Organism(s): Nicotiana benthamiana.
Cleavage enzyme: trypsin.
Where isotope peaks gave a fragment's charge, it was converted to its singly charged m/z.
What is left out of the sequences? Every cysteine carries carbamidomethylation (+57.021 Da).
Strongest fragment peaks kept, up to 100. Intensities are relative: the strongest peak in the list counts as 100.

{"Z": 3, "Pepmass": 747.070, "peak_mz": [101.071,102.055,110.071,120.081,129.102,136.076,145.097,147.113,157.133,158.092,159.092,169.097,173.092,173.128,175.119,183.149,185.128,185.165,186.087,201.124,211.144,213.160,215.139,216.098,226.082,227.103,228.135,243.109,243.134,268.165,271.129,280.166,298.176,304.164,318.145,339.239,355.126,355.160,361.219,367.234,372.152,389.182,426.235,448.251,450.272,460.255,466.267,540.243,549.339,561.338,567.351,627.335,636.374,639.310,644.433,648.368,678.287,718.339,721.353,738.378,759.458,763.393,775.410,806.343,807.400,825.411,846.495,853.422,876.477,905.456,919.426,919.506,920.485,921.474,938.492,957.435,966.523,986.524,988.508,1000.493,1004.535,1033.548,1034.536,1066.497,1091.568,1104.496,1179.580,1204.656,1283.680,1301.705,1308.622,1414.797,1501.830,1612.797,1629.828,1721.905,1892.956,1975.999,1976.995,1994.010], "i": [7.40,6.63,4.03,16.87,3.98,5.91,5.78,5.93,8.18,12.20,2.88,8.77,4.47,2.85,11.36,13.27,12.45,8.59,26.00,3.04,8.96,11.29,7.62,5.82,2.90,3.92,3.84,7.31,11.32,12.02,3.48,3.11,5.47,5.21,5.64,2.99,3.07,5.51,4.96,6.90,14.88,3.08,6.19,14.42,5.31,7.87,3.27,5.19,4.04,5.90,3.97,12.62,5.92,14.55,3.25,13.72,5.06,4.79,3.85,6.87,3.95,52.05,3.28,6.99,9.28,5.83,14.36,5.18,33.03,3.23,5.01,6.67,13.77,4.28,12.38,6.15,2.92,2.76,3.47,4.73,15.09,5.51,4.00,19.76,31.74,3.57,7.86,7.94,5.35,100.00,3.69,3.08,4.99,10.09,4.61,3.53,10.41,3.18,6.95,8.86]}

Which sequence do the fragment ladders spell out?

Since the precursor at m/z 747.070 has charge 3+, its neutral mass is 2238.188 Da.

From the C-terminus, the y series, with water plus one proton (19.018) as its origin:
y1 175.119: +156.101 = R
y3 361.219: +186.100 = a gap consistent with S + V
y4 448.251: +87.032 = S
y5 561.338: +113.087 = L/I
y6 648.368: +87.030 = S
y7 763.393: +115.025 = D
y8 876.477: +113.084 = L/I
y9 1004.535: +128.058 = Q
y10 1091.568: +87.033 = S
y11 1204.656: +113.088 = L/I
y12 1301.705: +97.049 = P
y13 1414.797: +113.092 = L/I
y14 1501.830: +87.033 = S
Remaining mass between the last y ion and MH+: 737.37 = a gap that this step does not resolve

b ions in order from the N-terminus, measured from a proton (1.007):
b2 186.087: +185.080 = a gap consistent with A + N, or G + Q
b3 243.109: +57.022 = G
b4 372.152: +129.043 = E
b6 540.243: +168.091 = a gap consistent with A + P
b7 639.310: +99.067 = V
b8 738.378: +99.068 = V
b9 825.411: +87.033 = S
b10 938.492: +113.081 = L/I

Reading, N- to C-terminus: <gap 185.080>GE<gap 168.091>VVSLPLSQLDSLS<gap 186.100>R (unresolved stretches are given as masses). Each L may be isoleucine.

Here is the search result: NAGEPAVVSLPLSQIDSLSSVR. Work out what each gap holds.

NA accounts for the 185.080 gap (calc. 185.080).
PA accounts for the 168.091 gap (calc. 168.090).
SV accounts for the 186.100 gap (calc. 186.100).
The whole peptide comes to 2238.186 Da, against 2238.188 measured.

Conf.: very strong
What each peak is: Q immonium = 101.071 | E immonium = 102.055 | a_2 = 158.092 | int PA = 169.097 | int SL-CO = 173.128 | y_1 = 175.119 | int LP-CO = 183.149 | b_2 = 186.087 | int SL = 201.124 | int LP = 211.144 | int SQ = 216.098 | b_3-NH3 = 226.082 | int EP = 227.103 | b_3 = 243.109 | int PAV = 268.165 | int SLP-H2O = 280.166 | int SLP = 298.176 | b_4-NH3 = 355.126 | int AGEP = 355.160 | y_3 = 361.219 | int PAVV = 367.234 | b_4 = 372.152 | int PLSQ = 426.235 | y_4 = 448.251 | b_6 = 540.243 | y_5 = 561.338 | int PAVVSL = 567.351 | b_7 = 639.310 | y_6 = 648.368 | b_8-NH3 = 721.353 | b_8 = 738.378 | y_7 = 763.393 | b_9-H2O = 807.400 | b_9 = 825.411 | y_8 = 876.477 | b_10-H2O = 920.485 | b_10-NH3 = 921.474 | b_10 = 938.492 | y_9-H2O = 986.524 | y_9 = 1004.535 | y_10 = 1091.568 | y_11 = 1204.656 | y_12 = 1301.705 | y_13 = 1414.797 | y_14 = 1501.830